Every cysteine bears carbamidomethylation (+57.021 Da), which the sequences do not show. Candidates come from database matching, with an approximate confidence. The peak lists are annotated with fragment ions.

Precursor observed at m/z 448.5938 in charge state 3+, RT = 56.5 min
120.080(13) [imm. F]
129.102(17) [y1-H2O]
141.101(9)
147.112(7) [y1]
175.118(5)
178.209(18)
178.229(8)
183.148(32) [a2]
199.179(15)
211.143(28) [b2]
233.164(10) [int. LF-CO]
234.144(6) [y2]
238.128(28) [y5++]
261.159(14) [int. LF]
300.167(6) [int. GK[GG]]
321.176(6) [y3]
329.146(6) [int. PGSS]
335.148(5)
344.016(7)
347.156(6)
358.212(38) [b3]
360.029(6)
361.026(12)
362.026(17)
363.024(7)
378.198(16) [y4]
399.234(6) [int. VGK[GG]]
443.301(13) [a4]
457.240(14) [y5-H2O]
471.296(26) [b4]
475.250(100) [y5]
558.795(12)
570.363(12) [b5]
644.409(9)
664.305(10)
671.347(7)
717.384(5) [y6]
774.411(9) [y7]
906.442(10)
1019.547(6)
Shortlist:
#1 PLFLVGK[GG]PGSSK (confidence 99%)
Elemental formula: C62H102N16O17 | Calculated monoisotopic mass: 1342.7609 Da | Error: -1.0 ppm | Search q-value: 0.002 | Source protein: E3 ubiquitin-protein ligase RNF213 (RNF213, Q63HN8) | Protein positions: 2764-2775 | Measured neutral mass: 1342.760 Da | Residues whose order the peaks leave open: P1-L2

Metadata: The sample was sourced from Homo sapiens. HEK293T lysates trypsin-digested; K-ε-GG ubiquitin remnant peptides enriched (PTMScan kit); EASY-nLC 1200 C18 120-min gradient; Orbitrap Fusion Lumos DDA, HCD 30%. Sample details: strain: HEK293T; material: cells; genotype: mysterin RZ finger mutant (H4509A) overexpression; extract: K-ε-GG ubiquitin remnant peptide enrichment. Proteins were digested with trypsin. Instrument: Orbitrap Fusion Lumos; fragmentation: HCD.